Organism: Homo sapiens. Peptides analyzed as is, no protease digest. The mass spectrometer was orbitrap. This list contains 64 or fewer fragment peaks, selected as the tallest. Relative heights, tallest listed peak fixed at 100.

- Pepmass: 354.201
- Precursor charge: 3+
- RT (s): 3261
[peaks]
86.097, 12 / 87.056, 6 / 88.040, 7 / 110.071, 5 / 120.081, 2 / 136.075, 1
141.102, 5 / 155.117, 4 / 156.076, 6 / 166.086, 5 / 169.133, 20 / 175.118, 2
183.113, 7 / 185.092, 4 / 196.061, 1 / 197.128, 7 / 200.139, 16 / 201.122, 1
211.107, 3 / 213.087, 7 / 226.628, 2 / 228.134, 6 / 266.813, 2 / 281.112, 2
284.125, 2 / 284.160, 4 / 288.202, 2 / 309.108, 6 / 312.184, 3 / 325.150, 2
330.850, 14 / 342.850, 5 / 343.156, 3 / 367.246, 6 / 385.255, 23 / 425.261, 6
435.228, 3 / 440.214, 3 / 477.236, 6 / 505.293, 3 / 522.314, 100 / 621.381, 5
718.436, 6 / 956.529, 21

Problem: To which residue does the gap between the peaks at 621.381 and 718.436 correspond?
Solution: Gap of 97.055 observed, consistent with residue mass 97.053 for proline (P).

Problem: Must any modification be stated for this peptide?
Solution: No, none to report.

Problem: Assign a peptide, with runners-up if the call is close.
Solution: NLDPVPLRH [confident, 99%]

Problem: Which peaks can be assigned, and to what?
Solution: L/I immonium = 86.097 | a1 = 87.056 | D immonium = 88.040 | H immonium = 110.071 | y1 = 156.076 | internal PV-CO = 169.133 | internal DP-CO = 185.092 | internal PV = 197.128 | a2 = 200.139 | b2-NH3 = 211.107 | internal DP = 213.087 | b2 = 228.134 | b3-H2O = 325.150 | internal PLR = 367.246 | y3 = 425.261 | b4 = 440.214 | y4 = 522.314 | y5 = 621.381 | y6 = 718.436

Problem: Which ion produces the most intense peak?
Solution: The m/z 522.314 peak is y4, meaning the last 4 residues (PLRH), charge 1+.

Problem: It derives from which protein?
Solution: Ubiquitin carboxyl-terminal hydrolase 34 (USP34, Q70CQ2), residues 435 to 443.

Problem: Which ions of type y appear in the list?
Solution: y1, y3, y4, y5 and y6.

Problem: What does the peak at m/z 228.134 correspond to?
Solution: m/z 228.134 is b2: the first 2 residues (NL), charge 1+.